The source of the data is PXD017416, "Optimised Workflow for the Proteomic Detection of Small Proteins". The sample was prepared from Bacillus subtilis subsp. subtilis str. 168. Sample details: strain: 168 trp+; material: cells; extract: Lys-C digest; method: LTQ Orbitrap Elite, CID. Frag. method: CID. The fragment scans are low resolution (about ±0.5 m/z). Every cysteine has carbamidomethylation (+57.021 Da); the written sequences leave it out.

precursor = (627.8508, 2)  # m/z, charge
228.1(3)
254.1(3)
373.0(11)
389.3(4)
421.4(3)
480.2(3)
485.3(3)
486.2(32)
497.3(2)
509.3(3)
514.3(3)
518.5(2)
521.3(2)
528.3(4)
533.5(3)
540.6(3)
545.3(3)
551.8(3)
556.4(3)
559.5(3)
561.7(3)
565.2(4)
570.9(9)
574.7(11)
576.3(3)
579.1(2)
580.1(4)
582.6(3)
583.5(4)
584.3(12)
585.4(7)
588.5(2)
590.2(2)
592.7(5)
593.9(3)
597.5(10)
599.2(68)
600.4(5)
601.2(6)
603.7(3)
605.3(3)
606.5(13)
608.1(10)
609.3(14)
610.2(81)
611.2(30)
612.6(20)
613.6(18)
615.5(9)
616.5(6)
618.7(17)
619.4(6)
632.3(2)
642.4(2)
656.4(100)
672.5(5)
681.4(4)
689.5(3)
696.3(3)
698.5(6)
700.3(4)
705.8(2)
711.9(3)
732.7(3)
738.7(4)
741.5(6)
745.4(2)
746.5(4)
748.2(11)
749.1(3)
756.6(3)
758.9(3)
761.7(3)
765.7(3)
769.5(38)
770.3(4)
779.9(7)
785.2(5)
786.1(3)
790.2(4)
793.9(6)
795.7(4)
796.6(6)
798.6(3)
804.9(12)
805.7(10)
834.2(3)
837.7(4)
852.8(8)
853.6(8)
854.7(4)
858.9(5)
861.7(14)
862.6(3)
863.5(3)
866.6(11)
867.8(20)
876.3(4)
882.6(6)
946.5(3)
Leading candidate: (+43.01)-AEELIPGIELK (prob. 90%)
Elemental formula: C56H95N13O19
Mass error: +0.3 ppm
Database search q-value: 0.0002
Protein's organism: Bacillus subtilis
Measured neutral mass: 1253.687 Da
Residues the ladder does not order: G7-I8, E9-K11
Peak assignments: 656.4: y6 | 599.2: b5 | 769.5: y7 | 486.2: b4 | 618.7: p-H2O²⁺ | 866.6: b8 | 373.0: b3 | 570.9: y10²⁺ | 882.6: y8 | 600.4: b5 M+1 | 770.3: y7 M+1 | 389.3: y3 | 485.3: y4-NH3 | 696.3: b6